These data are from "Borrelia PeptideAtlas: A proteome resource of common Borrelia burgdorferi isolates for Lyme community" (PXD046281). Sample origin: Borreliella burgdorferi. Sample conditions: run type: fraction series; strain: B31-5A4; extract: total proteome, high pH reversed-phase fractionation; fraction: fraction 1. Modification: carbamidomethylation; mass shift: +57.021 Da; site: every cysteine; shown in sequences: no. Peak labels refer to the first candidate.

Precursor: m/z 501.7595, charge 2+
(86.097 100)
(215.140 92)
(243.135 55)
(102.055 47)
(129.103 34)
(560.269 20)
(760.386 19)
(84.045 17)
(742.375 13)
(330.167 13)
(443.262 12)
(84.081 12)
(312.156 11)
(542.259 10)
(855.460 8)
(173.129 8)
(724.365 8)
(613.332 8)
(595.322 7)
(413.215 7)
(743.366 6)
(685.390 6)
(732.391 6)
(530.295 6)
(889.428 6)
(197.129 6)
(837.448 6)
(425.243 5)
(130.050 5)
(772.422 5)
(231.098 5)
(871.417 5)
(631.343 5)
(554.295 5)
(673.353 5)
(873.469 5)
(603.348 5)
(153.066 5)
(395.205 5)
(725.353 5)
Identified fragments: 760.386 y6; 873.469 y7; 243.135 b2; 742.375 b6; 871.417 b7; 743.366 y6-NH3; 855.460 y7-H2O; 724.365 b6-H2O; 725.353 b6-NH3; 102.055 a1; 215.140 a2; 330.167 a3; 84.045 imm(E-H2O); 86.097 imm(L/I)
Leading candidate: EIN[+0.9840]LRN[+0.9840]EL
P(correct): 99%
Other possibilities: none close
Mods: deamidation on N3 and deamidation on N6; Elemental formula: C42H71N11O17; Error: +1.5 ppm; Share of listed intensity explained: 65%; Cleavages seen: 4 of 7; Neutral mass: 1001.504 Da; Stretches of unproven order: N3-N6